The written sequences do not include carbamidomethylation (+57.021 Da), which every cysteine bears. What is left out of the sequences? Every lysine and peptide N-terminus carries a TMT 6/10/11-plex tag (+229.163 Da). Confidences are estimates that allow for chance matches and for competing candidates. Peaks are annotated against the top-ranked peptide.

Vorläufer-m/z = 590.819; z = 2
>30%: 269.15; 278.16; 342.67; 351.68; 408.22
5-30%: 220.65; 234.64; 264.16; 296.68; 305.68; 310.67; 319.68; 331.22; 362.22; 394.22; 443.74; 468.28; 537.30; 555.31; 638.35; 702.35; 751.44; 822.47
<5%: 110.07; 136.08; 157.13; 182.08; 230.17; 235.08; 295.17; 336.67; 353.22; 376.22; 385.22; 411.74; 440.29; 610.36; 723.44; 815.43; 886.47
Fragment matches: {"182.08": "y1 +Y", "295.17": "y2 +L", "331.22": "b1 +T", "468.28": "b2 +H", "555.31": "b3 +S", "702.35": "b4 +M(ox)", "351.68": "b4++", "815.43": "b5 +L", "408.22": "b5++", "886.47": "b6 +A", "443.74": "b6++", "537.30": "b3-H2O", "638.35": "b4-CH4SO", "342.67": "b4-H2O++", "751.44": "b5-CH4SO", "822.47": "b6-CH4SO", "440.29": "a2", "235.08": "int SM(ox)", "110.07": "imm H", "136.08": "imm Y", "230.17": "tag ion"}
Peptide: THSM(ox)LALY (confidence 0.99)
PTMs: oxidation on M4; Theoretical neutral mass: 1179.6161 Da; Matched intensity: 58%; Cleavages seen: 7 of 7; From protein: Swt1-like HEPN domain-containing protein (Dhaf_0639, B8FV58); Location: 269-276; Organism: Desulfitobacterium hafniense

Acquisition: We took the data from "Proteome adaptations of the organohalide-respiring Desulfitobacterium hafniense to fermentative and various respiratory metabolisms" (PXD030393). Source species: Desulfitobacterium hafniense DCB-2. Enzyme used for proteolysis: trypsin. Spectra were recorded on Orbitrap Fusion Lumos using HCD fragmentation.